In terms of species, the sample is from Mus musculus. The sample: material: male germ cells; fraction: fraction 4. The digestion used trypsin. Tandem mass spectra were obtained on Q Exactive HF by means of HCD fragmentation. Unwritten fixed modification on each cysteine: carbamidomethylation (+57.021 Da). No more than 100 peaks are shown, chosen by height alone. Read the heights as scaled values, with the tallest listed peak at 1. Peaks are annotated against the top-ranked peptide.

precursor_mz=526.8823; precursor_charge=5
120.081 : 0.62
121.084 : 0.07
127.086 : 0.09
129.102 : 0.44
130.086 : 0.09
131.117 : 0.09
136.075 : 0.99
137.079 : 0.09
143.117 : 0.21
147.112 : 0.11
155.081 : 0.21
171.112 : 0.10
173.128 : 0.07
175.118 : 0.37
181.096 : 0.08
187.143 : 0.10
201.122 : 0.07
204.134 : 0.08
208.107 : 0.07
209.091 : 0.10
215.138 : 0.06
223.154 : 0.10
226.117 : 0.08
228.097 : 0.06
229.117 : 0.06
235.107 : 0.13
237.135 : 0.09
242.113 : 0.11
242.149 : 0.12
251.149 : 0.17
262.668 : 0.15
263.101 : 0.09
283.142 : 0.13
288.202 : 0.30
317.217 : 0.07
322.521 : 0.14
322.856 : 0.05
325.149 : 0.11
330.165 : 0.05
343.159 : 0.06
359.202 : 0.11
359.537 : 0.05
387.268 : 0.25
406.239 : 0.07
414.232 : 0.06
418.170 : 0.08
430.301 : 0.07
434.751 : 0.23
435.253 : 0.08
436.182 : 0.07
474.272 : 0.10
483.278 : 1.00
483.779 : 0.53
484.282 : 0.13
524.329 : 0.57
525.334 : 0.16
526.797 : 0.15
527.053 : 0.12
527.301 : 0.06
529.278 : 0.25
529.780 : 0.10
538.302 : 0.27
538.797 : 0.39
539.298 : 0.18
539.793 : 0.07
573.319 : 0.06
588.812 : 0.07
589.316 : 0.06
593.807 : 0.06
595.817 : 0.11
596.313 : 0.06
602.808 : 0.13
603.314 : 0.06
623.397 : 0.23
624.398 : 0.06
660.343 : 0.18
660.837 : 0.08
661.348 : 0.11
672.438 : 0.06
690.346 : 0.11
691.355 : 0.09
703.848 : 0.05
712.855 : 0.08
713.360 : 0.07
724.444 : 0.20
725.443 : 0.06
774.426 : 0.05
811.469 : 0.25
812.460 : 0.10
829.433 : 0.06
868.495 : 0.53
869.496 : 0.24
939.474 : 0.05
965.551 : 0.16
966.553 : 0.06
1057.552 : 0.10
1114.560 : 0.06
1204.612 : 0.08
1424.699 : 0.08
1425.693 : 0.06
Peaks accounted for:
ion	m/z
y1 +R	175.118
y2 +L	288.202
y3 +V	387.268
y4 +H	524.329
y4++	262.668
y5 +V	623.397
y6 +T	724.444
y6+++	242.149
y7 +S	811.469
y7++	406.239
y8 +G	868.495
y8++	434.751
y9 +P	965.551
y9++	483.278
y9+++	322.521
b7	829.433
b9 +LD	1057.552
b9++	529.278
b10 +F	1204.612
b10++	602.808
b12 +YG	1424.699
b12++	712.855
y9-H2O++	474.272
y10-H2O++	538.302
y10-NH3++	538.797
b10-H2O++	593.807
b12-H2O++	703.848
PG-CO internal	127.086
GI-CO internal	143.117
PG internal	155.081
GI internal	171.112
TV-CO internal	173.128
TL-CO internal	187.143
TV internal	201.122
TL internal	215.138
QP internal	226.117
LD internal	229.117
DF-CO internal	235.107
VH internal	237.135
PGS internal	242.113
DF internal	263.101
TLD internal	330.165
PGST internal	343.159
F immonium	120.081
Y immonium	136.075
F immonium isotope	121.084
Y immonium isotope	137.079
y9+++ isotope	322.856
y8++ isotope	435.253
y9++ isotope	483.779
y9++ 2nd isotope	484.282
y4 isotope	525.334
b9++ isotope	529.780
y10-NH3++ isotope	539.298
b10++ isotope	603.314
y5 isotope	624.398
b12++ isotope	713.360
y6 isotope	725.443
y8 isotope	869.496
y9 isotope	966.553
b12 isotope	1425.693
Best hit: KLKDDQTLDFYGIQPGSTVHVLR
Probability correct: 99%
Mods: none; Calculated monoisotopic mass: 2629.3864 Da; Precursor mass error: -4.3 ppm; Backbone bonds with an ion: 13 of 22; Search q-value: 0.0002; Protein match: Ubiquitin-like protein 7 (Ubl7, Q91W67); Measured neutral mass: 2629.375 Da; Order taken from the database: K1-T7, L8-D9, Y11-G12, I13-Q14